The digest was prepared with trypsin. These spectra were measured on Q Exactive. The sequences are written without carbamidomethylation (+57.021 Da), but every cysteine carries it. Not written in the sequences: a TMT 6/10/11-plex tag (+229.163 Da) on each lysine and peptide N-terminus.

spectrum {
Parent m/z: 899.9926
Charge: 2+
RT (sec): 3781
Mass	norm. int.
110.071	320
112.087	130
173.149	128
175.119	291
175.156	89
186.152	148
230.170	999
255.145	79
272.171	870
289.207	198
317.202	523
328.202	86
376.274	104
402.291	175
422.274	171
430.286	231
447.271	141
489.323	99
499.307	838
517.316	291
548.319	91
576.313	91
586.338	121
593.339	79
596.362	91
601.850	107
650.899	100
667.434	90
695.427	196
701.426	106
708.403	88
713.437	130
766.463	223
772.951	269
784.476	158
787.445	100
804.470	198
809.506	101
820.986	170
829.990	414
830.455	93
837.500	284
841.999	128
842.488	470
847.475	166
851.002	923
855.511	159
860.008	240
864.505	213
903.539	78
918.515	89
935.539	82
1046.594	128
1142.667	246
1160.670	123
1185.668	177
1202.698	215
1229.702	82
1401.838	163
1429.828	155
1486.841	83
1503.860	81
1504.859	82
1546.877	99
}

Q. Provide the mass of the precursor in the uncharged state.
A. 1797.971 Da, where the mass equals 2 times (m/z − 1.00728).

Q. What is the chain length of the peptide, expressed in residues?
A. Residue count: 14.

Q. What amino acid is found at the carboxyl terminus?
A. Arginine, R.

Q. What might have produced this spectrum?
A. {"SLS[Phospho]PVAAPPLREPR": "very strong"}

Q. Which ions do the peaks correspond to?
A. 112.09 (immonium R-NH3) | 175.12 (y1) | 230.17 (whole tag) | 255.15 (y2-NH3) | 272.17 (y2) | 289.21 (a1) | 317.20 (b1) | 402.29 (a2) | 430.29 (b2) | 499.31 (b3-H3PO4) | 593.34 (y11-NH3^2+) | 596.36 (b4-H3PO4) | 601.85 (y11^2+) | 650.90 (b11-H3PO4^2+) | 695.43 (b5-H3PO4) | 766.46 (b6-H3PO4) | 837.50 (b7-H3PO4) | 847.48 (y7-NH3) | 851.00 (prec-H3PO4^2+) | 864.51 (y7) | 918.52 (y8-NH3) | 935.54 (y8) | 1185.67 (y11-NH3) | 1202.70 (y11) | 1429.83 (b12-H3PO4)

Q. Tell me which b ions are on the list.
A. b1 and b2.

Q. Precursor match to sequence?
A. The calculated m/z equals 899.9925; accordingly, the error equals +0.1 ppm.

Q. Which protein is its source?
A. Putative RNA-binding protein 15B (RBM15B, Q8NDT2), residues 265 to 278.

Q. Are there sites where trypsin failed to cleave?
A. Missed after R11; count 1.